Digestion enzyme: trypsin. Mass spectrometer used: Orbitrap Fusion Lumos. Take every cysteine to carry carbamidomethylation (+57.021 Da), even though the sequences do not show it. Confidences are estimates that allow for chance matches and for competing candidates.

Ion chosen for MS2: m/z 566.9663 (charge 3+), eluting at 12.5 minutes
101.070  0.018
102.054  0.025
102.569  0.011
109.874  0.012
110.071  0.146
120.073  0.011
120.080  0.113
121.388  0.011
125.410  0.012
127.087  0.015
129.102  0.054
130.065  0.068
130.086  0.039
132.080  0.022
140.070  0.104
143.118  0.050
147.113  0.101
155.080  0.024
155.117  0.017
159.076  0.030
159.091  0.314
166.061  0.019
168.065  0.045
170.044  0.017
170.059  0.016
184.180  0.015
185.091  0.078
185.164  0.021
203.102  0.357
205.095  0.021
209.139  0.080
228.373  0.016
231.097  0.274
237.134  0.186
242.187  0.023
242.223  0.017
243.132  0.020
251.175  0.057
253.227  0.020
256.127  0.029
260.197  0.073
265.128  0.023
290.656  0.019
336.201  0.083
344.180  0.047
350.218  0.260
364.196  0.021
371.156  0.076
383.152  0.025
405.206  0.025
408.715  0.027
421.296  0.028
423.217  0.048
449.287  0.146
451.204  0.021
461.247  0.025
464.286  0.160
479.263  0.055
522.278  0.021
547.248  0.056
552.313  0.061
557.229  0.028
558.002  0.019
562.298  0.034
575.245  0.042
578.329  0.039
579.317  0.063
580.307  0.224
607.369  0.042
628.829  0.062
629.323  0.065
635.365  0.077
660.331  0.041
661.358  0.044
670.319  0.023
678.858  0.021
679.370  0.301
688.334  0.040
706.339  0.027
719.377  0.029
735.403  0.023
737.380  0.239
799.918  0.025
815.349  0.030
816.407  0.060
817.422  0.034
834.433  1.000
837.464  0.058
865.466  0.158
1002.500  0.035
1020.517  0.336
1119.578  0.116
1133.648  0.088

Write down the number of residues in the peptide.
15 residues.

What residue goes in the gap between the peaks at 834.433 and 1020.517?
The residue matching the gap of 186.084 is tryptophan (W), residue mass 186.079.

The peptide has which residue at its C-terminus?
K, lysine.

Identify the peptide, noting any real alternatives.
TEIVHVWPGTDGFLK
Reliability: very high

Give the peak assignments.
imm E (102.054) | imm H (110.071) | imm F (120.080) | internal PG-CO (127.087) | y1-H2O (129.102) | y1-NH3 (130.086) | y1 (147.113) | internal PG (155.080) | internal GT (159.076) | imm W (159.091) | a2 (203.102) | internal GF (205.095) | internal VH-CO (209.139) | b2 (231.097) | internal VH (237.134) | y2-H2O (242.187) | internal EI (243.132) | internal PGT (256.127) | y2 (260.197) | b5 2+ (290.656) | internal VHV (336.201) | b3 (344.180) | internal IVH (350.218) | internal PGTD (371.156) | y8-H2O 2+ (408.715) | internal IVHV (449.287) | y4 (464.286) | internal EIVH (479.263) | internal VHVW (522.278) | a5 (552.313) | b5-H2O (562.298) | internal PGTDGF (575.245) | y5 (579.317) | b5 (580.307) | y11 2+ (628.829) | b6-H2O (661.358) | b6 (679.370) | y7-H2O (719.377) | y7 (737.380) | y8 (834.433) | a7 (837.464) | b7 (865.466) | y9-H2O (1002.500) | y9 (1020.517) | y10 (1119.578)